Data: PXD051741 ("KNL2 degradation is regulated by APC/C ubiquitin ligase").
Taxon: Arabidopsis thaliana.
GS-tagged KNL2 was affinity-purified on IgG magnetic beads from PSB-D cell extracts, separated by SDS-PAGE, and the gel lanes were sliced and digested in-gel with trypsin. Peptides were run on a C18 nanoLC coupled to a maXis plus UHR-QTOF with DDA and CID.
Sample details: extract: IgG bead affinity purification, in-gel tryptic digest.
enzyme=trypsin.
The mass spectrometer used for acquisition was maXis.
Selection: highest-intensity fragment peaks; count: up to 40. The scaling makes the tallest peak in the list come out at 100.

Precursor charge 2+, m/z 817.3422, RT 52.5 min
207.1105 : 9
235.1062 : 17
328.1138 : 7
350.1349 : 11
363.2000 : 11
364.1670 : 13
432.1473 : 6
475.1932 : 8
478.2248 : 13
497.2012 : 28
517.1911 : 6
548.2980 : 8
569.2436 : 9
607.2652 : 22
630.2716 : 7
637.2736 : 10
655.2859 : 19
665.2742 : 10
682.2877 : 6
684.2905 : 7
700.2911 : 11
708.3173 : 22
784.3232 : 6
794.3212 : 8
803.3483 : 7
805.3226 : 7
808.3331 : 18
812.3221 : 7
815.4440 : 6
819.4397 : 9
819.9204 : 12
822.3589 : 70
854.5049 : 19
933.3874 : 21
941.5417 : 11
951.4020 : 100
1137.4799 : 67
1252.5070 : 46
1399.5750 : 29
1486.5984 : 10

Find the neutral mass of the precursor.
From (m/z − 1.00728) × 2 we get 1632.670 Da.

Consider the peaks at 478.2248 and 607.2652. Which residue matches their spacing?
The two peaks differ by 129.0404; this matches glutamate (E), residue mass 129.0426.

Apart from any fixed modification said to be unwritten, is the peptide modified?
Modifications to report: none.

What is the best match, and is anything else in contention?
- FSFDWENTEDTSR - very high, 99%

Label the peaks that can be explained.
a2 = 207.11, b2 = 235.11, internal SFD = 350.13, y3 = 363.20, b3-H2O = 364.17, y4 = 478.22, b4 = 497.20, y9^2+ = 569.24, y5 = 607.27, b5-H2O = 665.27, y11^2+ = 700.29, y6 = 708.32, b6-H2O = 794.32, prec-H2O^2+ = 808.33, b6 = 812.32, y7 = 822.36, y8-H2O = 933.39, y8 = 951.40, y9 = 1137.48, y10 = 1252.51, y11 = 1399.58, y12 = 1486.60

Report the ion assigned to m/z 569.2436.
m/z 569.2436 is labelled y9^2+, which refers to the last 9 residues (WENTEDTSR), charge 2+.